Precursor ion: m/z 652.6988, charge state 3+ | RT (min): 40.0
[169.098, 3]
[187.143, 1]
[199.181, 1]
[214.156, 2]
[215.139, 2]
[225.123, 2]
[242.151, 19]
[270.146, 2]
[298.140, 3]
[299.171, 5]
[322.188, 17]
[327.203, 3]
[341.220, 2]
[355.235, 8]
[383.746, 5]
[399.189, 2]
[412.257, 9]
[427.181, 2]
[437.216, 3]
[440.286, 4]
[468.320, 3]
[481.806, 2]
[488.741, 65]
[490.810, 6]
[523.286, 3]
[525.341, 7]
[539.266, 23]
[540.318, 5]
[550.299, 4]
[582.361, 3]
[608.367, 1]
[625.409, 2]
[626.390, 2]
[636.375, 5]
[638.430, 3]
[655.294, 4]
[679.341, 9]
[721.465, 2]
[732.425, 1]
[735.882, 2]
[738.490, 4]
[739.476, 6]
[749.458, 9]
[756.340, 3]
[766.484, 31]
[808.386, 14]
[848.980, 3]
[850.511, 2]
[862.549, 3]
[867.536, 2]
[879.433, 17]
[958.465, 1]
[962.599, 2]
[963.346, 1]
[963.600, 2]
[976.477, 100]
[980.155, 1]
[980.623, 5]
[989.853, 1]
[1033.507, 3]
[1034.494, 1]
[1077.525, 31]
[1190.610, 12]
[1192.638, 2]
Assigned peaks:
y_2+: 322.188
y_3+: 437.216
y_4+: 550.299
y_5+: 679.341
y_6+: 808.386
y_8+: 976.477
y_8++: 488.741
y_9+: 1077.525
y_9++: 539.266
y_10+: 1190.610
b_2+: 242.151
b_3+: 355.235
b_4+: 468.320
b_5+: 582.361
b_7+: 766.484
b_9+: 980.623
y_8-H2O+: 958.465
y_13-H2O++: 735.882
b_2-NH3+: 225.123
b_6-NH3+: 636.375
b_7-NH3+: 749.458
b_8-NH3+: 862.549
b_9-H2O+: 962.599
a_2+: 214.156
a_7+: 738.490
internal PA: 169.098
internal IT-CO: 187.143
internal IT: 215.139
internal TPA: 270.146
internal PAE: 298.140
internal INA: 299.171
internal LIN: 341.220
internal TPAE: 399.189
internal LINA: 412.257
internal PAEE: 427.181
internal PAEELD: 655.294
b_9-H2O+ M+1: 963.600
Proposed sequence: LQLINALITPAEELDFR - secure
Mods: none; Calculated monoisotopic mass: 1955.0728 Da; Share of listed intensity explained: 82%; Protein match: Protein diaphanous homolog 1 (DIAPH1, O60610); Protein's organism: Homo sapiens; Neutral mass: 1955.075 Da; Termini: one end was not made by the enzyme

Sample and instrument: Sample source (organism): Homo sapiens. Sample conditions: material: recombinant DIAPH1 DID-DAD protein complex; treatment: cross-linker BS3 (bis(sulfosuccinimidyl)suberate); extract: SDS-PAGE band, in-gel trypsin digest. enzyme=trypsin. Fragmentation by HCD; spectra measured on LTQ Orbitrap Velos.